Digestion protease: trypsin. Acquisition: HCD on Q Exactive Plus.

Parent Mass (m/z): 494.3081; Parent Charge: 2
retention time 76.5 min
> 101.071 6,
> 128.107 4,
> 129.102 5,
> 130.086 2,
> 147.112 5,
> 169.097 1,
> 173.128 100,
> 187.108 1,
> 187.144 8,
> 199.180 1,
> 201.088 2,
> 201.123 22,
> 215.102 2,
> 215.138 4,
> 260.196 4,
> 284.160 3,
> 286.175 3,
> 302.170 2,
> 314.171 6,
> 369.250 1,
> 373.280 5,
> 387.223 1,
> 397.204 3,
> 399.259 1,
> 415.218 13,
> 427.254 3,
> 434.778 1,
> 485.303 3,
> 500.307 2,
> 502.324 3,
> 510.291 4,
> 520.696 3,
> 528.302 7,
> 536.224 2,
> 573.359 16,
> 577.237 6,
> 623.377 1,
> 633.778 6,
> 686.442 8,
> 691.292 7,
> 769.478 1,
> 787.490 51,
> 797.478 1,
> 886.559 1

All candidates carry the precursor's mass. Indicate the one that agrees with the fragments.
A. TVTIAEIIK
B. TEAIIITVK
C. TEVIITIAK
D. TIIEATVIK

A = TVTIAEIIK.

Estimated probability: 0.99
Matched peaks:
y1-H2O	129.102
y1-NH3	130.086
y1	147.112
a2	173.128
TI-CO internal	187.144
AE internal	201.088
b2	201.123
TI internal	215.138
y2	260.196
b3-H2O	284.160
TIA internal	286.175
b3	302.170
IAE internal	314.171
y3	373.280
TIAE internal	415.218
IAEI internal	427.254
y8-H2O++	434.778
parent-H2O++	485.303
y4	502.324
y5	573.359
y6	686.442
y7-H2O	769.478
y7	787.490
y8	886.559